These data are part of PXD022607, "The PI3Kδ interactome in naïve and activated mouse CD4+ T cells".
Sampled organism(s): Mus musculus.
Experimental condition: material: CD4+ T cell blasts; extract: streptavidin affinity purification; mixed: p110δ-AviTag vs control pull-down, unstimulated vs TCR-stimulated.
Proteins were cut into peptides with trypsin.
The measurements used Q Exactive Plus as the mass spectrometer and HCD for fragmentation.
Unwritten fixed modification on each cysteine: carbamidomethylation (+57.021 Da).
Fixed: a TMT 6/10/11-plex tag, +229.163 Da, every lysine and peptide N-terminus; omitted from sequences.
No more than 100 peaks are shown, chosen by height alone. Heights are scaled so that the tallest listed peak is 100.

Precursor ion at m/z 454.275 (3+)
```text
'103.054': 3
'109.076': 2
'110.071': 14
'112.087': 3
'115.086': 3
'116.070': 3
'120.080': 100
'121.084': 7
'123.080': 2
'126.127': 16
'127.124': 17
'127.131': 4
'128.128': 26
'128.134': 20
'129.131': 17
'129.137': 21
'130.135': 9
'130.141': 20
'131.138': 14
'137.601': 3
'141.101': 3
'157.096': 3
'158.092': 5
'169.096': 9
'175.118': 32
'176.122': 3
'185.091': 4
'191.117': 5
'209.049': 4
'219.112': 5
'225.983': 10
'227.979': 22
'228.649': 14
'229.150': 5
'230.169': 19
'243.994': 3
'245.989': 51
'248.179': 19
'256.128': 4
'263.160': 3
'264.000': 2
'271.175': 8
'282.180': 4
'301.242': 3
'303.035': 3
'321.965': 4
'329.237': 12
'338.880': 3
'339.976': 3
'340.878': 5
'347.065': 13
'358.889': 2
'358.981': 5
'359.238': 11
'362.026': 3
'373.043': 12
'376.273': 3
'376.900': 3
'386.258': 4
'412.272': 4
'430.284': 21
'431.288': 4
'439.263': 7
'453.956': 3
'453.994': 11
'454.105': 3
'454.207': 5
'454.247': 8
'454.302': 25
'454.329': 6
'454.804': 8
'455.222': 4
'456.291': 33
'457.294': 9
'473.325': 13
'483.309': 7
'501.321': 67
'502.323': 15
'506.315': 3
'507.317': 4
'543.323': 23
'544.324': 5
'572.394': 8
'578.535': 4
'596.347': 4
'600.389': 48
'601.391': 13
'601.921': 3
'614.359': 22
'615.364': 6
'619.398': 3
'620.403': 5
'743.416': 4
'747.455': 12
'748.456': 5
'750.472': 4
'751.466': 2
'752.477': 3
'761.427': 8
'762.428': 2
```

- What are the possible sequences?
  {"VTAVFASPALR": "99%"}

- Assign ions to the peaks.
  imm F = 120.080, b3 = 501.321, b4 = 600.389, y4 = 456.291, y1 = 175.118, reporter ion = 128.128, y5 = 543.323, y6 = 614.359, b2 = 430.284, reporter ion = 129.137, reporter ion = 128.134, reporter ion = 130.141, tag ion = 230.169, reporter ion = 127.124, reporter ion = 129.131, reporter ion = 126.127, b3 13C = 502.323, y4++ = 228.649, reporter ion = 131.138, b4 13C = 601.391, a3 = 473.325, b5 = 747.455, b1 = 329.237, y3 = 359.238, y4 13C = 457.294, reporter ion = 130.135, int. PA = 169.096, y7 = 761.427, y2-NH3 = 271.175, a4 = 572.394, b3-H2O = 483.309, imm F 13C = 121.084, y4-NH3 = 439.263, y6 13C = 615.364, b5 13C = 748.456, y1-NH3 = 158.092, y5 13C = 544.324, int. FA = 219.112, int. FA-CO = 191.117, y4++ 13C = 229.150, reporter ion = 127.131, int. PAL = 282.180, y6-H2O = 596.347, int. ASP = 256.128, b2 13C = 431.288, int. SP = 185.091, b2-H2O = 412.272, y7-H2O = 743.416, int. PA-CO = 141.101, int. SP-CO = 157.096, a1 = 301.242, y5-H2O++ = 263.160, imm R-NH3 = 112.087, y1 13C = 176.122, y7 13C = 762.428

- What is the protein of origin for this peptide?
  Ubiquitin-associated and SH3 domain-containing protein A (Ubash3a, Q3V3E1), residues 438 to 448.

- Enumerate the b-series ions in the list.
  b1, b2, b3, b4 and b5.